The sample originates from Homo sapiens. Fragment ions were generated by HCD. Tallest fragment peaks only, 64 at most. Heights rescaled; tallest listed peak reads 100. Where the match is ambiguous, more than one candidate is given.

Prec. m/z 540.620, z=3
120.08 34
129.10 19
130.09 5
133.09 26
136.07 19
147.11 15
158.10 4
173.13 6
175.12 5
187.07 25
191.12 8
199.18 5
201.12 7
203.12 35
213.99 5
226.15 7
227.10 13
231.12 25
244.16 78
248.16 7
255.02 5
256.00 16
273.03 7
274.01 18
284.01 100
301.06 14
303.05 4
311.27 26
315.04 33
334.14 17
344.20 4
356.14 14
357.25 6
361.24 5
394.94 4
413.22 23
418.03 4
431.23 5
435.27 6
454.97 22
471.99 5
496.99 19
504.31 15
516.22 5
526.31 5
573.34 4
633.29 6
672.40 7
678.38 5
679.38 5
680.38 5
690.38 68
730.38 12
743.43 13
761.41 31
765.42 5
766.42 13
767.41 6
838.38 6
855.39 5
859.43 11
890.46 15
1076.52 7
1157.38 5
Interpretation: MVISLGEEAGEFLPK [0.90]
PTMs: none | Elemental formula: C73H118N16O23S | Monoisotopic mass: 1618.8276 Da | Explained intensity: 49% | Bond coverage: 11 of 14 | Protein: Tetratricopeptide repeat protein 7A (TTC7A, Q9ULT0) | Taxon: Homo sapiens | Measured neutral mass: 1618.838 Da | Stretches of unproven order: M1-V2, G6-E7, G10-E11
What each peak is: immonium F = 120.08, y1-H2O = 129.10, y1-NH3 = 130.09, y1 = 147.11, int. IS-CO = 173.13, int. GE = 187.07, int. IS = 201.12, a2 = 203.12, y2-H2O = 226.15, b2 = 231.12, y2 = 244.16, int. GEF = 334.14, b3 = 344.20, y3 = 357.25, b4-H2O = 413.22, b4 = 431.23, y4 = 504.31, b5-H2O = 526.31, y6 = 690.38, b7 = 730.38, y7 = 761.41, b8 = 859.43, y8 = 890.46, y10 = 1076.52